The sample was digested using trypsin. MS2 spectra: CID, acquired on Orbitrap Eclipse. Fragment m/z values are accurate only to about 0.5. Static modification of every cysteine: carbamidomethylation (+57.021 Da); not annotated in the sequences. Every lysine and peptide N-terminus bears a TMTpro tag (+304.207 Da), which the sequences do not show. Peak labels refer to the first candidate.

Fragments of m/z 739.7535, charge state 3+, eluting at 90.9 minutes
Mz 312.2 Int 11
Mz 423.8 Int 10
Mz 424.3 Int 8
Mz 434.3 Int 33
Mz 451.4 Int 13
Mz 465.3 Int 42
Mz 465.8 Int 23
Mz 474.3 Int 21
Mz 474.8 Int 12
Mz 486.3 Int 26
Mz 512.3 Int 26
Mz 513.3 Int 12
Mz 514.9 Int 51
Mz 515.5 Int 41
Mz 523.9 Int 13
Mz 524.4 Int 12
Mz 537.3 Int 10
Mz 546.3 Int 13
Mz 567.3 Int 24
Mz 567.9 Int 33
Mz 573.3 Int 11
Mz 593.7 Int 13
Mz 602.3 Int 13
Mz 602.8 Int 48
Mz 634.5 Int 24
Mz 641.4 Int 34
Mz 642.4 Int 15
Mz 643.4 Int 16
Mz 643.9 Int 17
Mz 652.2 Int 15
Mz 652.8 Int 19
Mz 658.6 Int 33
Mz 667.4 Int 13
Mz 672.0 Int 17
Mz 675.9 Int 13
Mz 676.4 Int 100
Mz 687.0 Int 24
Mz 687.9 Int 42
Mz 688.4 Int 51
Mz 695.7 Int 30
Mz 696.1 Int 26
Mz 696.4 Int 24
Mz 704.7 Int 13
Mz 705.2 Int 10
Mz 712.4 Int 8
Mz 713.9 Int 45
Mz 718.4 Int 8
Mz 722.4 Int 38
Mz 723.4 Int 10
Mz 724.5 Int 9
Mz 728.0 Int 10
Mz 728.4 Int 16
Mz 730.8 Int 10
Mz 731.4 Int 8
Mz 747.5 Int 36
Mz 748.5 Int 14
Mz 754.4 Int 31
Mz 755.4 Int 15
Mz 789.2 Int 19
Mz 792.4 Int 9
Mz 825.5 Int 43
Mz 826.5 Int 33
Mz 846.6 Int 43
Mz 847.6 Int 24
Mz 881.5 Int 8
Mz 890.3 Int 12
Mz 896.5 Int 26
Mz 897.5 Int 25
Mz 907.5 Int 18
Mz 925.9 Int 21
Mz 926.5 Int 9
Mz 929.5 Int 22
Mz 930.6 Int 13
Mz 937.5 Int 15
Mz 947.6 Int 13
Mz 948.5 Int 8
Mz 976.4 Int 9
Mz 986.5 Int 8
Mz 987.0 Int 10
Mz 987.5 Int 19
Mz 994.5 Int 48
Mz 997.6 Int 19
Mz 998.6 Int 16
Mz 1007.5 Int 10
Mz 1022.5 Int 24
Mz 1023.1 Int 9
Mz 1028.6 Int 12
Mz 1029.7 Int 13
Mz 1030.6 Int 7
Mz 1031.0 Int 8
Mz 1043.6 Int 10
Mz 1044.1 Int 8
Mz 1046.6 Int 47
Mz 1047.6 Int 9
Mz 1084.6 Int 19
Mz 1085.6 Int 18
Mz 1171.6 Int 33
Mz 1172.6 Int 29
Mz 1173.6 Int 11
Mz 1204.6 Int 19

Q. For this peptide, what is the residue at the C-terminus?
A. Residue: arginine (R).

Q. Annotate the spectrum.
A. 312.2 = y2, 512.3 = y4, 641.4 = y5, 754.4 = y6, 825.5 = y7, 896.5 = y8, 997.6 = y9, 1084.6 = y10, 1171.6 = y11, 792.4 = y15^2+, 634.5 = b3, 747.5 = b4, 846.6 = b5, 947.6 = b6, 1046.6 = b7, 789.2 = b13^2+, 687.9 = b11-H2O^2+, 513.3 = y4 isotope, 642.4 = y5 isotope, 748.5 = b4 isotope, 755.4 = y6 isotope, 847.6 = b5 isotope, 948.5 = b6 isotope, 1047.6 = b7 isotope, 1172.6 = y11 isotope

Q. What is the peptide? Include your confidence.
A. TDLLVTVSSTAALESLHR [near certain, 99%]